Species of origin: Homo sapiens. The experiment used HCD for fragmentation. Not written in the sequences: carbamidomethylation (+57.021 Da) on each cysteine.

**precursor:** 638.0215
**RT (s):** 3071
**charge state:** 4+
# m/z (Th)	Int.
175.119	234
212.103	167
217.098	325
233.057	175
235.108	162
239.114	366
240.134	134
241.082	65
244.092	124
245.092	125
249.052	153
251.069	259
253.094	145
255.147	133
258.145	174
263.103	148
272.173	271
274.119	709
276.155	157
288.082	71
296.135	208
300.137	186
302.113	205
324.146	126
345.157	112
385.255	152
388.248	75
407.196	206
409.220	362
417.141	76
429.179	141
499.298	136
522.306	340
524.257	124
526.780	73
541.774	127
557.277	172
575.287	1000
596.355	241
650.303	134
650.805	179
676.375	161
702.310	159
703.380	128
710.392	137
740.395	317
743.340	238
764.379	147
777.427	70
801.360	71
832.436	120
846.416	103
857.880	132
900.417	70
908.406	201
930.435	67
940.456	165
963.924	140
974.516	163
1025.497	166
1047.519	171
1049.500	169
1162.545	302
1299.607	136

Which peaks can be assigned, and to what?
* 276.155 = y2
* 407.196 = y3
* 575.287 = y5
* 703.380 = y6
* 832.436 = y7
* 1047.519 = y9
* 524.257 = y9²⁺
* 1162.545 = y10
* 1299.607 = y11
* 650.303 = y11²⁺
* 743.340 = y12²⁺
* 857.880 = y14²⁺
* 908.406 = y15²⁺
* 258.145 = y2-H2O
* 557.277 = y5-H2O
* 963.924 = y16-NH3²⁺
* 302.113 = b3-NH3
* 417.141 = b4-NH3
* 288.082 = DGD internal
* 300.137 = PAM internal
* 429.179 = PAME internal
* 650.805 = y11²⁺ isotope

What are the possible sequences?
#1 GNFDGDQTNDWHDSQEKPAMEK	very strong, 99%

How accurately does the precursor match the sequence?
The theoretical m/z is 638.0213, which gives an error of +0.3 ppm.